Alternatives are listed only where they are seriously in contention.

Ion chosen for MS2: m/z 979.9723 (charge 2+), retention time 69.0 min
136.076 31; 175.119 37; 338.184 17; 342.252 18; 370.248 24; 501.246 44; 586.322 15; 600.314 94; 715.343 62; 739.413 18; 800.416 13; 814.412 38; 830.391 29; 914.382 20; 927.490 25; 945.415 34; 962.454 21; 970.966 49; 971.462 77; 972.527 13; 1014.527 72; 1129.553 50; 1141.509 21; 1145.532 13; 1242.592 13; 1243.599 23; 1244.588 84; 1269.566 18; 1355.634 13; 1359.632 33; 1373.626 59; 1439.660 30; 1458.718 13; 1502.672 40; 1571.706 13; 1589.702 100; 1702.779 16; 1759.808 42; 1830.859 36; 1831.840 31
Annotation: 175.119 (y(1)+) | 338.184 (y(2)+) | 501.246 (y(3)+) | 600.314 (y(4)+) | 715.343 (y(5)+) | 814.412 (y(6)+) | 927.490 (y(7)+) | 1014.527 (y(8)+) | 1129.553 (y(9)+) | 1373.626 (y(11)+) | 1502.672 (y(12)+) | 1589.702 (y(13)+) | 1702.779 (y(14)+) | 1759.808 (y(15)+) | 1830.859 (y(16)+) | 370.248 (b(4)+) | 586.322 (b(6)+) | 830.391 (b(8)+) | 945.415 (b(9)+) | 1145.532 (b(11)+) | 1244.588 (b(12)+) | 1359.632 (b(13)+) | 1458.718 (b(14)+) | 1355.634 (y(11)-H2O+) | 1571.706 (y(13)-H2O+) | 342.252 (a(4)+) | 970.966 (precursor-H2O++) | 971.462 (precursor-NH3++) | 136.076 (imm. Y)
Proposed sequence: KAGLSEEDDSLVDVYYR [confident]
Modified residues: none | Elemental formula: C85H131N21O32 | Mass error: +1.6 ppm | Cleavages seen: 15 of 16 | Observed mass: 1957.930 Da | Stretches of unproven order: E7-D8

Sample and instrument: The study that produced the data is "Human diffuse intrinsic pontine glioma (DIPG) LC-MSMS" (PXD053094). The specimen is from Homo sapiens. Proteolysis: trypsin. Instrument used: Q Exactive HF. Fragmentation used: HCD.